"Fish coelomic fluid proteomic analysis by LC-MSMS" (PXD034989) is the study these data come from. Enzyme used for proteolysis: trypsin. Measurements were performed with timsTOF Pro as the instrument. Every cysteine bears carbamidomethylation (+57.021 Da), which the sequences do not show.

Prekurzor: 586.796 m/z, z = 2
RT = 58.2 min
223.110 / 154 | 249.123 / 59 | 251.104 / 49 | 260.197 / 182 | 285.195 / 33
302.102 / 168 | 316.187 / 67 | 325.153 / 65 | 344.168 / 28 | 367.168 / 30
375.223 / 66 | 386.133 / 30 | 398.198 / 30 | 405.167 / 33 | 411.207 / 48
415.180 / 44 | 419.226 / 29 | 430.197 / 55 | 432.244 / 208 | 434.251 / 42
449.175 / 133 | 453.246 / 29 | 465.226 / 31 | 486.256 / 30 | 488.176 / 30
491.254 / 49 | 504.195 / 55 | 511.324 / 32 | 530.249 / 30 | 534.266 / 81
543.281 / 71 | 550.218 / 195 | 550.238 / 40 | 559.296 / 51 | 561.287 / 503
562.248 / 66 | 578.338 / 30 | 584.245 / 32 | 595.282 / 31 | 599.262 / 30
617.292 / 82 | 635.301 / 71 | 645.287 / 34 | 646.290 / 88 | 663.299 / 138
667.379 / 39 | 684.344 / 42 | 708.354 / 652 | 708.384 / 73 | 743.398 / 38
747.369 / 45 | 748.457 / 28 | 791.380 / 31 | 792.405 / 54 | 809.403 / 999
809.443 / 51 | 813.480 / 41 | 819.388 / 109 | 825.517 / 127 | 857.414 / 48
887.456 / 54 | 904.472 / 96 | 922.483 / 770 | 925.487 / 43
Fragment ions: a2 at 223.110; internal-TF at 249.123; b2 at 251.104; y2 at 260.197; y3 at 375.223; internal-EGDL at 415.180; y4 at 432.244; y9 2+ at 543.281; y5 at 561.287; y6 at 708.354; y7 at 809.403; y8-H2O at 904.472; y8 at 922.483
Likeliest peptide: SYLTFEGDLK
Estimated probability: 99%
Other candidates: none close
PTMs: none
Elemental formula: C54H81N11O18
Matched intensity: 57%
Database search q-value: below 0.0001
Protein: Matrix metalloproteinase-9 (MMP9, A0A673YTS2)
Position in protein: 111-120
Order not fixed by the main ion series: L9-K10